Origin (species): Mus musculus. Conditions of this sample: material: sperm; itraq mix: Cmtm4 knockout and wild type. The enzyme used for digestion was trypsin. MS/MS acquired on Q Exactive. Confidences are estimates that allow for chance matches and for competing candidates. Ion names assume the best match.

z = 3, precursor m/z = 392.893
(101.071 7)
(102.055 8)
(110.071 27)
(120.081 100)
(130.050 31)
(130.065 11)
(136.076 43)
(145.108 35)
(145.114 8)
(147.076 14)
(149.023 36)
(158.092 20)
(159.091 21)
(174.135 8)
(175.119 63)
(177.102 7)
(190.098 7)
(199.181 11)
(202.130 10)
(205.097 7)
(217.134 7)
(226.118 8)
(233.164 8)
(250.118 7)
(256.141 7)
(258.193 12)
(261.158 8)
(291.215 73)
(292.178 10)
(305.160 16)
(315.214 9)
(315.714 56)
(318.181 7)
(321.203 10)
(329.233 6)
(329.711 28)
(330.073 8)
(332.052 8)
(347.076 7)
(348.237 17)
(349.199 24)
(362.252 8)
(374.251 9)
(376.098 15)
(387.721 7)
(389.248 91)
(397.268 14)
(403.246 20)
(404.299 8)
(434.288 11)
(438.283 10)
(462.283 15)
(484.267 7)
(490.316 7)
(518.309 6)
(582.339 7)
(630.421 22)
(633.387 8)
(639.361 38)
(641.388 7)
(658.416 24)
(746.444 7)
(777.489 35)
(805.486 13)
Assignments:
147.076 → y1+
258.193 → b1+
658.416 → b4+
329.711 → b4++
805.486 → b5+
403.246 → b5++
130.050 → y1-NH3+
397.268 → b2-NH3+
641.388 → b4-NH3+
630.421 → a4+
777.489 → a5+
101.071 → Q immonium
120.081 → F immonium
145.108 → intact tag
Interpretation: [iTRAQ4plex]-IRPFFPQQ (highly likely)
Chemical formula: C54[13C]3H85N14[15N]O12; Theoretical neutral mass: 1175.6573 Da; Intensity explained: 30%; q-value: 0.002; Protein: Fibrinogen beta chain (Fgb, Q8K0E8); Protein positions: 474-481; Neutral mass: 1175.657 Da